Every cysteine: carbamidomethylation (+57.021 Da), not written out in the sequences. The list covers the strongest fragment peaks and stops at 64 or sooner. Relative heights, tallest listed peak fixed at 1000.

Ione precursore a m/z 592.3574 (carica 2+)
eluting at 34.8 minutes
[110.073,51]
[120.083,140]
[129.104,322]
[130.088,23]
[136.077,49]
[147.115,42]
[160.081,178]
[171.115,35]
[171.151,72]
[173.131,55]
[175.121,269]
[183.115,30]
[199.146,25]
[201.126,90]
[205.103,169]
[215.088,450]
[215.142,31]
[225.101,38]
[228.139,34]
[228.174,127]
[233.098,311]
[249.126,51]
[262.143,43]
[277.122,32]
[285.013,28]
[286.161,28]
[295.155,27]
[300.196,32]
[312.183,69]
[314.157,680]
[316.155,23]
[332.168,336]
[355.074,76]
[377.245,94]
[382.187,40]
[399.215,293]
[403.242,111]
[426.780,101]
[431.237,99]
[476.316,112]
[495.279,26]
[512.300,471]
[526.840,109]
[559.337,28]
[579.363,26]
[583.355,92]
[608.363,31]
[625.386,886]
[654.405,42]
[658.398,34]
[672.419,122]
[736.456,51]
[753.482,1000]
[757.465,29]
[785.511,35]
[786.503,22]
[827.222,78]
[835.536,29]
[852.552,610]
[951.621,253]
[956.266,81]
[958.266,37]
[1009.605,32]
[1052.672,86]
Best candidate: MTVVKLISHR
Match probability: 0.99
Calculated mass: 1182.6907 Da; Cleavages seen: 9 of 9; Species: Homo sapiens; Stretches of unproven order: none
Labelled peaks:
[110.073,51] = immonium H
[120.083,140] = n/a
[129.104,322] = n/a
[130.088,23] = n/a
[136.077,49] = n/a
[147.115,42] = n/a
[160.081,178] = n/a
[171.115,35] = n/a
[171.151,72] = internal VV-CO
[173.131,55] = internal TV-CO
[175.121,269] = y1
[183.115,30] = internal TV-H2O
[199.146,25] = internal VV
[201.126,90] = internal TV
[205.103,169] = a2
[215.088,450] = b2-H2O
[215.142,31] = n/a
[225.101,38] = internal SH
[228.139,34] = n/a
[228.174,127] = internal VK
[233.098,311] = b2
[249.126,51] = n/a
[262.143,43] = n/a
[277.122,32] = n/a
[285.013,28] = n/a
[286.161,28] = n/a
[295.155,27] = y2-NH3
[300.196,32] = internal TVV
[312.183,69] = y2
[314.157,680] = b3-H2O
[316.155,23] = n/a
[332.168,336] = b3
[355.074,76] = n/a
[377.245,94] = y6^2
[382.187,40] = y3-NH3
[399.215,293] = y3
[403.242,111] = a4
[426.780,101] = y7^2
[431.237,99] = b4
[476.316,112] = y8^2
[495.279,26] = n/a
[512.300,471] = y4
[526.840,109] = y9^2
[559.337,28] = b5
[579.363,26] = n/a
[583.355,92] = precursor-H2O^2
[608.363,31] = y5-NH3
[625.386,886] = y5
[654.405,42] = b6-H2O
[658.398,34] = n/a
[672.419,122] = b6
[736.456,51] = y6-NH3
[753.482,1000] = y6
[757.465,29] = n/a
[785.511,35] = b7
[786.503,22] = n/a
[827.222,78] = n/a
[835.536,29] = n/a
[852.552,610] = y7
[951.621,253] = y8
[956.266,81] = n/a
[958.266,37] = n/a
[1009.605,32] = b9
[1052.672,86] = y9

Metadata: The sample was obtained from Homo sapiens. Protease for the digest: trypsin. Fragment ions were generated by HCD.